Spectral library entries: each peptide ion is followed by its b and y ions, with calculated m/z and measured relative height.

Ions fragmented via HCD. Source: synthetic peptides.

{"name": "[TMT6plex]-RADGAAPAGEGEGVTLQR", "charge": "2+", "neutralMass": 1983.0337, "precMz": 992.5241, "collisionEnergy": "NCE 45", "mz": [175.119,303.178,386.271,416.262,457.308,498.775,517.309,563.296,572.335,591.807,629.357,656.328,673.399,684.839,700.394,771.431,859.463,996.542,1045.527,1125.585,1213.617,1284.654,1368.671,1412.713], "height": [1.00,0.23,0.42,0.07,0.19,0.11,0.08,0.12,0.95,0.21,0.16,0.24,0.39,0.35,0.18,0.31,0.21,0.08,0.09,0.10,0.24,0.09,0.19,0.20], "annotation": ["y1","y2","b1","y3","b2","b9++","y4","b10++","b3","b11++","b4","b12++","y6","b13++","b5","b6","y8","b9","y10","b10","y12","y13","b13","y15"]}

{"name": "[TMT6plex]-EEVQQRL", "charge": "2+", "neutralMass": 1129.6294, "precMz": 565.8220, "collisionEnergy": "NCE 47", "mz": [132.102,288.203,359.213,416.262,488.255,544.320,587.324,643.389,715.382,772.431,843.441], "height": [0.04,0.06,0.27,0.05,1.00,0.04,0.48,0.12,0.22,0.09,0.10], "annotation": ["y1","y2","b1","y3","b2","y4","b3","y5","b4","y6","b5"]}

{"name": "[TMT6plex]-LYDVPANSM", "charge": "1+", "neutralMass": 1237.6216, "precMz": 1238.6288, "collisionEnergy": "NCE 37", "mz": [237.090,343.254,506.318,519.223,621.345,720.413,817.466], "height": [0.01,0.16,0.08,0.01,1.00,0.08,0.02], "annotation": ["y2","b1","b2","y5","b3","b4","b5"]}

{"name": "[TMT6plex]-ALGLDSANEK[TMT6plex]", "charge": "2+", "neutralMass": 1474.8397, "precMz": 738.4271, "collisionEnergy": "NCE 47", "mz": [301.207,376.276,414.291,471.313,505.318,584.397,619.361,690.398,699.424,777.430,786.456,857.493,892.457,971.536,1062.563], "height": [1.00,0.26,0.30,0.43,0.10,0.10,0.08,0.04,0.36,0.09,0.10,0.03,0.02,0.02,0.02], "annotation": ["b1","y1","b2","b3","y2","b4","y3","y4","b5","y5","b6","b7","y6","b8","y8"]}

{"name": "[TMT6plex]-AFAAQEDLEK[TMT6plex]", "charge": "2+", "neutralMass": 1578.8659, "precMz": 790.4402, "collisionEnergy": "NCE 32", "mz": [301.207,376.276,448.276,505.318,519.313,590.350,618.402,718.409,733.429,847.451,862.472,962.478,990.531,1061.568,1075.562,1132.605,1204.605,1279.673], "height": [0.88,0.86,0.74,0.33,0.79,0.54,1.00,0.37,0.38,0.31,0.35,0.88,0.28,0.43,0.18,0.36,0.30,0.36], "annotation": ["b1","y1","b2","y2","b3","b4","y3","b5","y4","b6","y5","b7","y6","y7","b8","y8","b9","y9"]}

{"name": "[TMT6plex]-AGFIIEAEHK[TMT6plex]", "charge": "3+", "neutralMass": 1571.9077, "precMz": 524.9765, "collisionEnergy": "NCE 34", "mz": [120.081,257.171,301.207,321.692,357.211,358.229,376.276,421.732,478.274,505.297,513.335,534.816,599.327,618.381,642.377,713.414,731.465,842.457,860.508,931.545,955.541,1060.588], "height": [0.02,1.00,0.03,0.12,0.31,0.05,0.69,0.10,0.06,0.42,0.57,0.01,0.05,0.67,0.16,0.16,0.24,0.11,0.17,0.08,0.03,0.11], "annotation": ["immonium F","y2++","b1","y3++","y4++","b2","y1","y5++","y6++","b3","y2","y7++","b9++","b4","y3","y4","b5","y5","b6","b7","y6","b8"]}